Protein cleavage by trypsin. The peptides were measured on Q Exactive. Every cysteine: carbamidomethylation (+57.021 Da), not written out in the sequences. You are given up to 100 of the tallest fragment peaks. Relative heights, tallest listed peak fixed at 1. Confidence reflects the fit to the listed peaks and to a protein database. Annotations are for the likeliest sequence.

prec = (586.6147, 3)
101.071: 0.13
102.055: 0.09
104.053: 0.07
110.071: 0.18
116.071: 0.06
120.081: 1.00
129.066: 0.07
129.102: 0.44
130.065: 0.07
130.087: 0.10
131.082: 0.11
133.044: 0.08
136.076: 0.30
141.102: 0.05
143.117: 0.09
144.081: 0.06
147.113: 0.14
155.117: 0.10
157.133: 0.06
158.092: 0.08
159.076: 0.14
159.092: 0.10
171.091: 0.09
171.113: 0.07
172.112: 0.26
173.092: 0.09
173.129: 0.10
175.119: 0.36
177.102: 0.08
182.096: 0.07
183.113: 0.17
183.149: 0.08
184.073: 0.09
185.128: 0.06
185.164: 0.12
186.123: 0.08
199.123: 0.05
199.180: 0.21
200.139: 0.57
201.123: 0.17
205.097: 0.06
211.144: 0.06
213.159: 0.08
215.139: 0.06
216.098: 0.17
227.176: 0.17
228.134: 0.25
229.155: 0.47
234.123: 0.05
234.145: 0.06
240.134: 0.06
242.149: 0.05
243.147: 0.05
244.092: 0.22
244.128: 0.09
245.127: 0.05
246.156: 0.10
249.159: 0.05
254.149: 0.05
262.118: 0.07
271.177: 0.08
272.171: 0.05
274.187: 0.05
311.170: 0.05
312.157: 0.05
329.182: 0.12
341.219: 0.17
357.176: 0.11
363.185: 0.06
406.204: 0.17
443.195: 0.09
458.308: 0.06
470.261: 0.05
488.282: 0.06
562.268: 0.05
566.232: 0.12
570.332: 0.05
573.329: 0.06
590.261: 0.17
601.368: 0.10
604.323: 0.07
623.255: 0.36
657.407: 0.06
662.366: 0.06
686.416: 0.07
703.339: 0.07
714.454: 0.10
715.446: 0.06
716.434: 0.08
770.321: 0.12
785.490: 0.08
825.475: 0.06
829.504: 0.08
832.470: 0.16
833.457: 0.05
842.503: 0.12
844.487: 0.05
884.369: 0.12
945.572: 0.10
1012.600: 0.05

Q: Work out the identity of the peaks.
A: a2+ = 101.071, immonium F = 120.081, b2+ = 129.066, immonium C(cam) = 133.044, y1-NH3+ = 158.092, y1+ = 175.119, a3+ = 216.098, b3+ = 244.092, y2-NH3+ = 245.127, a4+ = 329.182, b4+ = 357.176, y4+ = 406.204, b5+ = 470.261, y5+ = 566.232, y6+ = 623.255, y7+ = 770.321, y8+ = 884.369

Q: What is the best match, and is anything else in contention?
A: AGDILVTGFNFGCGSSR (near certain, 99%)

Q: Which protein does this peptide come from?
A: Homoaconitase, mitochondrial (lys-4, Q870W1), residues 657 to 673.

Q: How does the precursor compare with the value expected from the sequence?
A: The calculated m/z comes out at 586.6140, for an error of +1.1 ppm.